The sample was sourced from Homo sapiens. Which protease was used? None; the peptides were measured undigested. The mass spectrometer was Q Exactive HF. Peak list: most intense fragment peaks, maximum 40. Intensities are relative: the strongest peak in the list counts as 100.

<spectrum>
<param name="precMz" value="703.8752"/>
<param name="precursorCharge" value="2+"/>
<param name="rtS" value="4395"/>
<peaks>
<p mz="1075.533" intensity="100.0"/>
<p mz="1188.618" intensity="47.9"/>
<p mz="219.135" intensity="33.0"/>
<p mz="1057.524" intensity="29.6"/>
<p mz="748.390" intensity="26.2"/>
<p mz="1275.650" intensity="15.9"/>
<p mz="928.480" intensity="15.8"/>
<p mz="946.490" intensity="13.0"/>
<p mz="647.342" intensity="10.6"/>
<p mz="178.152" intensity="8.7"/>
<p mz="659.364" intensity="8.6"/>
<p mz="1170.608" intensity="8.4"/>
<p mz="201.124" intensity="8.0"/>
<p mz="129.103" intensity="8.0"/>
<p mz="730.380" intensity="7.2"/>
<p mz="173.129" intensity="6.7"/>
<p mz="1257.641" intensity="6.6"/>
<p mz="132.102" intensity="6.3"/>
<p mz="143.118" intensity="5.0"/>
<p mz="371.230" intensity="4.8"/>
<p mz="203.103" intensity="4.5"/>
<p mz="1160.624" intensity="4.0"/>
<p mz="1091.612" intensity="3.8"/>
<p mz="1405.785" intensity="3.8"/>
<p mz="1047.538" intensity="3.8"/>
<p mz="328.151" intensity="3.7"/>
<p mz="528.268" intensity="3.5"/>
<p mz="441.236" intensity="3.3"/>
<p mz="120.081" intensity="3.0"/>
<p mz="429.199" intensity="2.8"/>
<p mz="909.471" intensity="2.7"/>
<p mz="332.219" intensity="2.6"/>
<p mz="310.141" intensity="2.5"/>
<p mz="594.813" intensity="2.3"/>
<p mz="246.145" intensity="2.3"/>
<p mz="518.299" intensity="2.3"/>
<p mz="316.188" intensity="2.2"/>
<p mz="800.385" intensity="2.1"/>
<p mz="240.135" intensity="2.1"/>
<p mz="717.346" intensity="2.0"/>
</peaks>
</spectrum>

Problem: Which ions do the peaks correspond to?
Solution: 120.081 immonium F | 132.102 y(1)+ | 201.124 y(2)-H2O+ | 219.135 y(2)+ | 240.135 b(2)-H2O+ | 310.141 int. ETP-H2O | 328.151 int. ETP | 332.219 y(3)+ | 371.230 b(3)+ | 429.199 int. ETPT | 441.236 int. PTEI | 518.299 b(4)+ | 528.268 int. PTEIS | 594.813 b(10)++ | 647.342 b(5)+ | 659.364 y(6)+ | 730.380 b(6)-H2O+ | 748.390 b(6)+ | 928.480 b(8)-H2O+ | 946.490 b(8)+ | 1047.538 a(9)+ | 1057.524 b(9)-H2O+ | 1075.533 b(9)+ | 1160.624 a(10)+ | 1170.608 b(10)-H2O+ | 1188.618 b(10)+ | 1257.641 b(11)-H2O+ | 1275.650 b(11)+

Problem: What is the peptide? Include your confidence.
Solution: KEIFETPTEISL
Est. probability: 99%

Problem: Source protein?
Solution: Calcium/calmodulin-dependent protein kinase type IV (CAMK4, Q16566), residues 105 to 116.